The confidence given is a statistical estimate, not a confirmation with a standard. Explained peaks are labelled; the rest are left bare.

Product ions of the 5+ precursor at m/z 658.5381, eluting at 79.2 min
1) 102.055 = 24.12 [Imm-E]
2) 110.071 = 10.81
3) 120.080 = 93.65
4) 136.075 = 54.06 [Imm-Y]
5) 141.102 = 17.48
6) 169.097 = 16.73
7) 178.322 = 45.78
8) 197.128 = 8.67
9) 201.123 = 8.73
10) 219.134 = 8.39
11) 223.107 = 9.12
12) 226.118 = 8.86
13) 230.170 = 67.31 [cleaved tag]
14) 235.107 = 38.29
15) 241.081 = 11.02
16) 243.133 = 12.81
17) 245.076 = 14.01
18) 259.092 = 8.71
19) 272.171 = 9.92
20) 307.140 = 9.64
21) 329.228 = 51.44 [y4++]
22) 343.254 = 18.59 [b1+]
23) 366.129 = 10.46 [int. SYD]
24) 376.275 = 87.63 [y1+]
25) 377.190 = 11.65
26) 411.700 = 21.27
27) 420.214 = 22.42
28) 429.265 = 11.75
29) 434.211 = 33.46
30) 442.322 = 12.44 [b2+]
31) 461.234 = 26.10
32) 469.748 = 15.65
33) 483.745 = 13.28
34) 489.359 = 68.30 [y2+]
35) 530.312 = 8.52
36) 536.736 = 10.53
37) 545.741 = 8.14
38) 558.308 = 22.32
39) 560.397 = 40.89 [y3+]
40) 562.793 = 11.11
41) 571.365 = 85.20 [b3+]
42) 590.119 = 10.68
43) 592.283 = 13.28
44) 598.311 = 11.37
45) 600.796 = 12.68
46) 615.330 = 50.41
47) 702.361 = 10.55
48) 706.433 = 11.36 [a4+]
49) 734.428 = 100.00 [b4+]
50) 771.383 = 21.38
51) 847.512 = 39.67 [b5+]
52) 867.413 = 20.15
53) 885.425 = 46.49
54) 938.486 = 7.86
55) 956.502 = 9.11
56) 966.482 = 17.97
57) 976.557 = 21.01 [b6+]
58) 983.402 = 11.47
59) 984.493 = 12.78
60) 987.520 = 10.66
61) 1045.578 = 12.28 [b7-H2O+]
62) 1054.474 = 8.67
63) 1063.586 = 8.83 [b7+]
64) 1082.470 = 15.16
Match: [+229.1629]-IVEYLQ[+0.9840]SYDEITAM[+15.9949]TGDGVNDAPALK[+229.1629]
Confidence in the match: strong
Competing matches: n/a
PTMs: a TMT 6/10/11-plex tag on the N-terminus, deamidation on Q6, oxidation on M14 and a TMT 6/10/11-plex tag on K26; Elemental formula: C139[13C]8H232N30[15N]2O50S; Backbone bonds with an ion: 11 of 25; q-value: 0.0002; Protein: Sarcoplasmic/endoplasmic reticulum calcium ATPase 1 (Atp2a1, Q8R429); Protein positions: 687-712; Order not fixed by the main ion series: Y8-A22

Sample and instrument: Origin (species): Mus musculus. Conditions of this sample: strain: C57BL/6J; material: quadriceps muscle; extract: TiO2 phosphopeptide enrichment (acetyl-lysine flow-through); sex: female; mixed groups: young, aged, aged + Corylin, pooled reference. The enzyme used for digestion was trypsin. The experiment used Orbitrap Fusion Lumos as its mass spectrometer.